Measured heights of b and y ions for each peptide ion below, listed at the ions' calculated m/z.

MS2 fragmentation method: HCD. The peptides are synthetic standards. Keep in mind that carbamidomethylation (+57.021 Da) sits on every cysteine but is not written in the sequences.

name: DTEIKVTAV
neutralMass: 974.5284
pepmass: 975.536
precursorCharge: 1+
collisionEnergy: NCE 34
masses: [189.12,217.08,290.17,346.12,459.21,517.33,587.30,630.42,686.37,787.42,858.46]
heights: [10,140,20,999,320,160,50,30,410,100,40]
assignment: ["y2","b2","y3","b3","b4","y5","b5","y6","b6","b7","b8"]

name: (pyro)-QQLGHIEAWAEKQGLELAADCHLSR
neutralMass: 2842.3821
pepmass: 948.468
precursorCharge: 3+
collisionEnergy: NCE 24
masses: [175.12,240.10,262.15,353.18,375.24,512.29,521.76,547.26,586.28,660.35,671.33,672.32,735.36,751.87,780.38,787.35,789.39,799.41,836.93,858.39,860.43,863.93,899.45,901.45,929.43,957.99,992.49,993.51,1028.01,1029.03,1042.51,1046.51,1086.54,1092.53,1117.54,1149.07,1171.55,1217.60,1246.11,1246.59,1284.64,1291.63,1341.66,1374.68,1469.72]
heights: [170,40,200,60,140,100,40,639,60,460,140,460,170,300,220,350,390,340,150,769,410,170,300,509,999,490,270,480,300,260,519,470,360,629,290,490,450,80,60,539,80,80,300,130,110]
assignment: ["y1","b2","y2","b3","y3","y4","y9(2+)","b5","y10(2+)","b6","y12(2+)","y5","y13(2+)","b13(2+)","b14(2+)","y6","b7","y14(2+)","b15(2+)","y7","b8","y15(2+)","y16(2+)","b16(2+)","y8","b17(2+)","y17(2+)","b18(2+)","y18(2+)","b19(2+)","y9","b9","b20(2+)","y19(2+)","b10","y20(2+)","y10","y21(2+)","y22(2+)","b11","y11","b23(2+)","y12","b12","y13"]

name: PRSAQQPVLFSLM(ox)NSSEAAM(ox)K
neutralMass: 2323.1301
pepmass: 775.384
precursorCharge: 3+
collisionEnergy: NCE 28
masses: [147.11,294.15,334.68,365.19,383.20,432.74,436.22,489.28,500.71,540.29,557.25,562.81,565.27,606.33,652.30,662.87,668.35,674.30,736.39,739.33,793.41,828.90,836.93,853.37,864.47,880.44,977.55,992.48,1000.41,1113.49,1124.62,1200.52,1211.65,1324.74,1347.59,1460.68]
heights: [137,176,333,157,509,509,215,274,78,137,78,98,78,196,235,59,999,78,59,255,78,39,59,529,548,39,509,39,392,118,255,294,137,98,196,78]
assignment: ["y1","y2","b6(2+)","y3","b7(2+)","b8(2+)","y4","b9(2+)","y9(2+)","b5","y10(2+)","b10(2+)","y5","b11(2+)","y6","b12(2+)","b6","y12(2+)","b13(2+)","y7","b14(2+)","y15(2+)","b15(2+)","y8","b8","b16(2+)","b9","y18(2+)","y9","y10","b10","y11","b11","b12","y12","y13"]

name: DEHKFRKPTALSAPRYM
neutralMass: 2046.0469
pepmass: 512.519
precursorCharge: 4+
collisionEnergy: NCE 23
masses: [283.64,319.16,362.68,404.22,441.91,470.92,471.25,494.60,566.28,601.67,605.82,633.34,637.31,662.36,705.88,724.34,741.40]
heights: [281,62,62,31,656,281,187,999,937,31,94,31,125,187,156,312,156]
assignment: ["y4(2+)","y5(2+)","y6(2+)","b10(3+)","b11(3+)","b12(3+)","b7(2+)","b13(3+)","y4","y15(3+)","b10(2+)","b16(3+)","y5","b11(2+)","b12(2+)","y6","b13(2+)"]

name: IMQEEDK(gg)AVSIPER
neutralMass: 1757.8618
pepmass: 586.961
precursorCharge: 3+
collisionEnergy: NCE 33
masses: [175.12,201.11,245.13,304.16,373.19,401.21,514.30,601.33,631.28,700.40,746.30,771.44,823.40,1013.57,1059.48,1128.60,1257.64,1386.69]
heights: [140,20,90,20,60,769,160,999,20,440,30,320,20,50,50,50,50,40]
assignment: ["y1","y3(2+)","b2","y2","b3","y3","y4","y5","b5","y6","b6","y7","y13(2+)","y8","b8","y9","y10","y11"]

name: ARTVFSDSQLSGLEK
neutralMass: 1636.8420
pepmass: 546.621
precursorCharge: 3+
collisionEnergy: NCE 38
masses: [147.11,165.10,228.15,267.15,276.16,288.17,329.19,331.68,389.20,389.24,428.26,431.24,432.71,446.26,533.29,575.33,646.38,662.36,774.44,777.39,861.47,864.42,976.49,992.48,1063.53]
heights: [340,20,70,10,340,20,150,30,20,90,649,20,50,310,999,619,729,260,100,909,110,150,40,220,30]
assignment: ["y1","b3(2+)","b2","y5(2+)","y2","b5(2+)","b3","b6(2+)","b7(2+)","y3","b4","y8(2+)","b8(2+)","y4","y5","b5","y6","b6","y7","b7","y8","b8","y9","b9","y10"]

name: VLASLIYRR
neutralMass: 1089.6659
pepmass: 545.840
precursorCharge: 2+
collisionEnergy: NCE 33
masses: [175.12,213.16,284.20,331.22,360.73,404.25,439.76,494.28,496.31,607.37,720.45,807.48,878.52,916.56]
heights: [999,921,178,100,100,222,455,211,755,266,189,289,633,344]
assignment: ["y1","b2","b3","y2","y5(2+)","y6(2+)","y7(2+)","y3","y8(2+)","y4","y5","y6","y7","b8"]

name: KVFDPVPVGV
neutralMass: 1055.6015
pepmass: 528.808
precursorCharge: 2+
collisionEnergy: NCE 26
masses: [118.09,175.11,274.18,343.70,371.23,375.24,392.22,470.27,490.27,567.35,587.32,682.38,686.39,783.44,882.51,939.53]
heights: [80,370,30,30,679,30,140,30,130,30,40,20,999,20,440,130]
assignment: ["y1","y2","y3","b6(2+)","y4","b3","b7(2+)","b9(2+)","b4","y6","b5","y7","b6","b7","b8","b9"]

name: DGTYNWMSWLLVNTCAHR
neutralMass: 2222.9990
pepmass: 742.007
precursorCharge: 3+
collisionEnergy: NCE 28
masses: [173.06,175.12,274.10,312.18,322.65,379.67,383.21,429.21,437.17,485.75,542.29,543.25,551.21,635.33,644.29,678.85,737.29,744.37,758.34,837.41,857.40,868.33,894.43,970.49,975.96,1026.48,1083.57,1254.52,1269.65,1356.68,1487.72]
heights: [120,140,529,120,20,90,90,130,40,140,100,170,70,150,230,549,80,999,939,819,719,40,979,609,569,40,240,30,110,130,40]
assignment: ["b2","y1","b3","y2","y5(2+)","y6(2+)","y3","y7(2+)","b4","y8(2+)","y9(2+)","y4","b5","y10(2+)","y5","y11(2+)","b6","y12(2+)","y6","y13(2+)","y7","b7","y14(2+)","y8","y15(2+)","y16(2+)","y9","b10","y10","y11","y12"]

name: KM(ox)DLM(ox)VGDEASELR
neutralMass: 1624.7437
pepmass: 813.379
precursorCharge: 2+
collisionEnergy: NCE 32
masses: [175.12,276.14,288.20,391.16,417.25,561.74,575.31,618.30,651.28,704.36,750.35,819.38,876.41,922.40,975.47,1122.51,1235.59,1350.62,1497.66]
heights: [200,110,410,110,40,30,200,20,40,390,60,140,999,50,639,300,150,230,70]
assignment: ["y1","b2","y2","b3","y3","b10(2+)","y5","y11(2+)","b5","y6","b6","y7","y8","b8","y9","y10","y11","y12","y13"]